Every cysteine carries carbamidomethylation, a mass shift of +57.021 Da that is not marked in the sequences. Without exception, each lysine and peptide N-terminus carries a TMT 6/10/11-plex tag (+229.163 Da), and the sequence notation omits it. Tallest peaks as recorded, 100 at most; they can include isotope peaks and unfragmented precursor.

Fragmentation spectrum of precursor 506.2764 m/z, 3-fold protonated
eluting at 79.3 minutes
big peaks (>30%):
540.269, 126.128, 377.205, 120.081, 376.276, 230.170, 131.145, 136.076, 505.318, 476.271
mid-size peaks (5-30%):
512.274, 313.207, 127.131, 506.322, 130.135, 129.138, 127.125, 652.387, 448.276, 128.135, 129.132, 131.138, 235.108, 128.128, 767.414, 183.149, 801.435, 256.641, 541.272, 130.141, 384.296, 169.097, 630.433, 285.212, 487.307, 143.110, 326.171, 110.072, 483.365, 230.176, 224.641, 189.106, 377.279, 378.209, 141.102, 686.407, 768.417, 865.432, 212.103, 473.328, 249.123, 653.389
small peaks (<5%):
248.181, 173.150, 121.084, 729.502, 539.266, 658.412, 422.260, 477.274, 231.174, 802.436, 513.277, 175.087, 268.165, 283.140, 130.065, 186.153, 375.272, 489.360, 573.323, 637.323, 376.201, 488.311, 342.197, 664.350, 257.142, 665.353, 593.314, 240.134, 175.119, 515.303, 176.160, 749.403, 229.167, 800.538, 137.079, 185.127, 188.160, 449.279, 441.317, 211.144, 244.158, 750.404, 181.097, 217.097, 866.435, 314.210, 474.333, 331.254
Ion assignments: immonium F (120.08), immonium F M+1 (121.08), reporter ion (126.13), reporter ion (127.13), reporter ion (127.13), reporter ion (128.13), reporter ion (128.14), reporter ion (129.13), reporter ion (129.14), reporter ion (130.14), reporter ion (130.14), reporter ion (131.14), reporter ion (131.15), immonium Y (136.08), immonium Y M+1 (137.08), int. PI-CO (183.15), int. PI (211.14), intact tag (230.17), intact tag M+1 (231.17), y2-H2O++ (244.16), int. PID (326.17), y1+ (376.28), b1+ (377.21), y1+ M+1 (377.28), b1+ M+1 (378.21), b2-CH4SO+ (476.27), b2-CH4SO+ M+1 (477.27), y2-H2O+ (487.31), y2-H2O+ M+1 (488.31), a2+ (512.27), a2+ M+1 (513.28), b2+ (540.27), b2+ M+1 (541.27), b3-CH4SO+ (573.32), b3+ (637.32), y3+ (652.39), y3+ M+1 (653.39), b4-CH4SO+ (686.41), y4-H2O+ (749.40), y4-H2O+ M+1 (750.40), y4+ (767.41), y4+ M+1 (768.42), b5-CH4SO+ (801.44), b5-CH4SO+ M+1 (802.44), b5+ (865.43), b5+ M+1 (866.44)
Leading candidate: M[+15.9949]YPIDFEK (secure)
Modified residues: oxidation on M1 | Molecular formula: C65[13C]8H111N11[15N]2O19S | Precursor error: +1.6 ppm | Matched intensity: 73% | Bonds covered: 6 of 7 | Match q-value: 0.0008 | Organism: Homo sapiens | Precursor neutral mass: 1515.807 Da

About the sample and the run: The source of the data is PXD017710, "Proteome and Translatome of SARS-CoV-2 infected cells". Organism of origin: Homo sapiens. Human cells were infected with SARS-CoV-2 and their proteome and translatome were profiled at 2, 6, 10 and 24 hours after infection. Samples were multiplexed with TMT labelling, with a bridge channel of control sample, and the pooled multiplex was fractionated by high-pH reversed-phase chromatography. The sample: run type: fraction series; material: cells; fraction: 5. The proteins underwent trypsin digestion. Instrument = Q Exactive HF; fragmentation = HCD.